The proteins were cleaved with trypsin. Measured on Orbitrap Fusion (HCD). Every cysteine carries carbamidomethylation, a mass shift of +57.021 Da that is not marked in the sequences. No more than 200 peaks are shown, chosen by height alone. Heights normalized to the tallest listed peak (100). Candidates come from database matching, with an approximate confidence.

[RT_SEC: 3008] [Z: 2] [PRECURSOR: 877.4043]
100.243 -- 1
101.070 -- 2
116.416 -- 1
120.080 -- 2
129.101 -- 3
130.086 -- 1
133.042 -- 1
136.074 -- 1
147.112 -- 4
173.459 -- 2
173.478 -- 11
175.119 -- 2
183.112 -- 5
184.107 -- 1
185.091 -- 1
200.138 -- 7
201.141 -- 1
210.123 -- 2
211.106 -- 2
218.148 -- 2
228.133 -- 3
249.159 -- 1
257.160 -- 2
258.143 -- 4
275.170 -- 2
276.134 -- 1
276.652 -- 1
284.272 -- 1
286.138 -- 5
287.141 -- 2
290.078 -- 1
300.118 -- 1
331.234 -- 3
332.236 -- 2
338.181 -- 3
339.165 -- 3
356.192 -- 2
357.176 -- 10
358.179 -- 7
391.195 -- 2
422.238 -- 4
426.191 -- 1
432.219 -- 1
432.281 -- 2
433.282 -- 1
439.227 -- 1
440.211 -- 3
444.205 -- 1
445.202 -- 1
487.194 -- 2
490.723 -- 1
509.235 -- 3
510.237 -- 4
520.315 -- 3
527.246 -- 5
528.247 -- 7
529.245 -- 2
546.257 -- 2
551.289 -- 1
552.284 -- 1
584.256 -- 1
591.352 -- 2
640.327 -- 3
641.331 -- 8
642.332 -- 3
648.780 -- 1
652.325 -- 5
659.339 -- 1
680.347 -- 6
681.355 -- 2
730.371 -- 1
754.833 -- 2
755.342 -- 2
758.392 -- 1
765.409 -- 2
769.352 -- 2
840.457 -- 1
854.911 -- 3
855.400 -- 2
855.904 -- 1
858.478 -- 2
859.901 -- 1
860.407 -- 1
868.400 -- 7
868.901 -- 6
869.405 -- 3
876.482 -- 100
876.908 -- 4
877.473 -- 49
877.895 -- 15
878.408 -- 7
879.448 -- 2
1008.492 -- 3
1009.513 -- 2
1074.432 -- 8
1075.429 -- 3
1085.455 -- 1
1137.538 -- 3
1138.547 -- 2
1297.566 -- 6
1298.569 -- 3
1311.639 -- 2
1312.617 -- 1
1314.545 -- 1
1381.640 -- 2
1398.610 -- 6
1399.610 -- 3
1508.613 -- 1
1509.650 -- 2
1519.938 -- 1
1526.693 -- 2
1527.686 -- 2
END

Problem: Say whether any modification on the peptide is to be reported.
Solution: No reportable modification.

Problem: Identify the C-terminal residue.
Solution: It is lysine (K).

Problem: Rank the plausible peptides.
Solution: QVQTCEENLTEFQK (high, 99%)

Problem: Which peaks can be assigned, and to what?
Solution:
ion	m/z
internal-ENL	357.18
a2	200.14
precursor-H2O++	868.40
precursor-H2O++ isotope	868.90
y11	1398.61
y10	1297.57
y5	652.33
y2-NH3	258.14
y3	422.24
y1	147.11
y8	1008.49
b2	228.13
y9	1137.54
b3-NH3	339.17
y11 isotope	1399.61
y1-H2O	129.10
precursor-H2O++ 2nd isotope	869.41
b4-NH3	440.21
b3-H2O	338.18
y10 isotope	1298.57
a1	101.07
y7	879.45
b3	356.19
y12-NH3	1509.65
y12-H2O++	754.83
y2	275.17
y9 isotope	1138.55
b2-NH3	211.11
y6	765.41
imm. F	120.08
y2-H2O	257.16
b2-H2O	210.12
b9-NH3	1085.46
y1-NH3	130.09
b11-H2O	1314.55
a2 isotope	201.14
b4-H2O	439.23
imm. C(cam)	133.04